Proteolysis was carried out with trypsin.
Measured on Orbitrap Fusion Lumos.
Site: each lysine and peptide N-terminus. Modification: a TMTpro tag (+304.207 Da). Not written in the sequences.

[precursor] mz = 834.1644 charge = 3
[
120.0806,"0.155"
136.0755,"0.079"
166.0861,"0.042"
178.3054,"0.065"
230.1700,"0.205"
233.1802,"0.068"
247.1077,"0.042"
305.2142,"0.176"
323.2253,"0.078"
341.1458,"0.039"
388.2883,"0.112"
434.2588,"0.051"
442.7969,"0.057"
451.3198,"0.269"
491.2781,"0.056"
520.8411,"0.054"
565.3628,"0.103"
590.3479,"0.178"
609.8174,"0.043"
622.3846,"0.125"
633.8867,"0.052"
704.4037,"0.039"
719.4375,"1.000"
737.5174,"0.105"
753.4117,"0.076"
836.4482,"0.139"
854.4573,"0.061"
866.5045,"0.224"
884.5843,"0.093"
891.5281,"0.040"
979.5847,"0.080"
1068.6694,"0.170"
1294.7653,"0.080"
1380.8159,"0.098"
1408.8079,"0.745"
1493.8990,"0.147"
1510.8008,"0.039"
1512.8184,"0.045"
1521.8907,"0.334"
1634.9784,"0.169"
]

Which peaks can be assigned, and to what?
451.32 y1 | 565.36 y2 | 622.38 y3 | 719.44 y4 | 866.50 y5 | 979.58 y6 | 737.52 b1 | 884.58 b2 | 442.80 b2(2+) | 1068.67 b4 | 1294.77 b6 | 1408.81 b7 | 1521.89 b8 | 1634.98 b9 | 891.53 b10(2+) | 1380.82 a7 | 1493.90 a8 | 341.15 int PEN | 120.08 imm F | 305.21 intact tag

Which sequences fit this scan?
KFPSPENILFPGNK
Match confidence: 0.99

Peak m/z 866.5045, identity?
m/z 866.5045 is assigned as y5, that is, the last 5 residues (FPGNK), charge 1+.

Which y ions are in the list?
y1, y2, y3, y4, y5 and y6.

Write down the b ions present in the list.
b1, b2, b4, b6, b7, b8, b9 and b10.

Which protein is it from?
Protein N-terminal asparagine amidohydrolase (Ntan1, Q64311), residues 277 to 290.